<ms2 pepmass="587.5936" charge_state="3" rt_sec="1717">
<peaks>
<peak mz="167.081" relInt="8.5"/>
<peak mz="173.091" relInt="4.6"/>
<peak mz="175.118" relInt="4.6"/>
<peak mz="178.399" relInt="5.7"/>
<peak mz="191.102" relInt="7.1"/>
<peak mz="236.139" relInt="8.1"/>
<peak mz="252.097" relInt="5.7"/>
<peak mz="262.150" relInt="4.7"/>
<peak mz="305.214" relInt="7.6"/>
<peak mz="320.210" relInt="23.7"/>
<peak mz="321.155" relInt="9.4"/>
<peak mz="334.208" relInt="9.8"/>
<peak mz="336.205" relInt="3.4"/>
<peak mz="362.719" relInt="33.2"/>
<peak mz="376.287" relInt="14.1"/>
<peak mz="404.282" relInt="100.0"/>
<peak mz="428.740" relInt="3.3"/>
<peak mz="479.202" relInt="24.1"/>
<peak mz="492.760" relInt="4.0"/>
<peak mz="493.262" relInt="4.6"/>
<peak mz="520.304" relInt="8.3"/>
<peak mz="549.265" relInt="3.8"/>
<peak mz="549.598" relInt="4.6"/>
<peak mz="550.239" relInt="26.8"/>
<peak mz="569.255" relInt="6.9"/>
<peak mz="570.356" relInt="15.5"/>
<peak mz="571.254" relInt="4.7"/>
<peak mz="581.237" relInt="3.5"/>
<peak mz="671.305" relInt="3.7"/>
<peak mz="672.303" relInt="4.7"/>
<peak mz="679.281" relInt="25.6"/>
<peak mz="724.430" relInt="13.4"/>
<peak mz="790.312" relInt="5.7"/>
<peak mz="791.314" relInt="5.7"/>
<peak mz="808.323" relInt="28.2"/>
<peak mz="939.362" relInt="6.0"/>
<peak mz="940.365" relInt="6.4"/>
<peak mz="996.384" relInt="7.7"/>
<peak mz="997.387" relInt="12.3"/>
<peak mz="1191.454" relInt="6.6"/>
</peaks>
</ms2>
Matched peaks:
175.118	y(1) +R
262.150	y(2) +S
479.202	y(4) +GC[+57.0215]
550.239	y(5) +A
679.281	y(6) +E
808.323	y(7) +E
939.362	y(8) +M
996.384	y(9) +G
404.282	b(1) +[+304.2071]-V
790.312	y(7)-H2O
570.356	b(3)-H3PO4
724.430	b(5)-H3PO4
376.287	a(1)
305.214	cleaved tag
791.314	y(7)-H2O M+1
940.365	y(8) M+1
Best candidate: [+304.2071]-VPS[+79.9663]PGMEEAGC[+57.0215]SR
Confidence: 99%
Close rivals: none found
Mods: a TMTpro tag on the N-terminus, phosphorylation on S3 and carbamidomethylation on C11 | Molecular formula: C62[13C]7H115N18[15N]2O27PS2 | Calculated mass: 1759.7595 Da | Precursor error: -0.3 ppm | Intensity explained: 61% | Bond coverage: 9 of 12 | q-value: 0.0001 | Species: Homo sapiens | Measured neutral mass: 1759.759 Da

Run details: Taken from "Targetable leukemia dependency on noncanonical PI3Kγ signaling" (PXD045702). The sample material stems from Homo sapiens. The protease used was trypsin. Run on Orbitrap Fusion Lumos, fragmented with HCD.